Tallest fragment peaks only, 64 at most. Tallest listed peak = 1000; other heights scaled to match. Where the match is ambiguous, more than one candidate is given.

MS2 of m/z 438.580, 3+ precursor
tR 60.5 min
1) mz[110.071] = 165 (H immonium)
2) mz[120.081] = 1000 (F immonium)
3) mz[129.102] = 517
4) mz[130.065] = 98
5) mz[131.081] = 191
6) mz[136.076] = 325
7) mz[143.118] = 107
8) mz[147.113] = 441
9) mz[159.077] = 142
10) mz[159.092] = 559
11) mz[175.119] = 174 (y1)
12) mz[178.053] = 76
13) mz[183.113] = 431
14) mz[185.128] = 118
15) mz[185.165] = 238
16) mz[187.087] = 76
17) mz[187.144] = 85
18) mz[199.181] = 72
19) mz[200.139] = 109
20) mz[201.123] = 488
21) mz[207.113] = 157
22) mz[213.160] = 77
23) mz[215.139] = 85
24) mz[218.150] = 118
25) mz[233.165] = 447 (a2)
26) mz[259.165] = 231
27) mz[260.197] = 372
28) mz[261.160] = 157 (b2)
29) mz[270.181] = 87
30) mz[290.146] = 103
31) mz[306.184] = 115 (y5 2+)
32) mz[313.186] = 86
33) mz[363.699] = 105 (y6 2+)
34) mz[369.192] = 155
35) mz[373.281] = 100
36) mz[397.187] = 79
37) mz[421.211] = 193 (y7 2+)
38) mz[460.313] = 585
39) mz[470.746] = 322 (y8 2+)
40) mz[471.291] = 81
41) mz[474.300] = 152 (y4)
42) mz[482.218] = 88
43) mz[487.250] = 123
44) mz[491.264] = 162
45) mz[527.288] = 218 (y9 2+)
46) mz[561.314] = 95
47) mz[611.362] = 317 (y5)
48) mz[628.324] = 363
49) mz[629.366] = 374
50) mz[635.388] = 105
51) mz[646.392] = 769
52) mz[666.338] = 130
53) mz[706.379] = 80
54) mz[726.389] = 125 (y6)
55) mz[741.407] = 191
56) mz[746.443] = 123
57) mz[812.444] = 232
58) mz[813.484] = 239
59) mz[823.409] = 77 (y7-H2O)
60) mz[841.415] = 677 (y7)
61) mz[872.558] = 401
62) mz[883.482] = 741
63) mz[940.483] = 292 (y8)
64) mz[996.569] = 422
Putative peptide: LFLVDDHSVLR
Confidence in the match: 99%
Modified residues: none; Chemical formula: C60H96N16O17; Matched intensity: 29%; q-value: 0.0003; Precursor neutral mass: 1312.718 Da; Order not shown by the fragments: L1-F2, S8-L10

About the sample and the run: Proteins were digested with trypsin. Instrument = Orbitrap Exploris 480.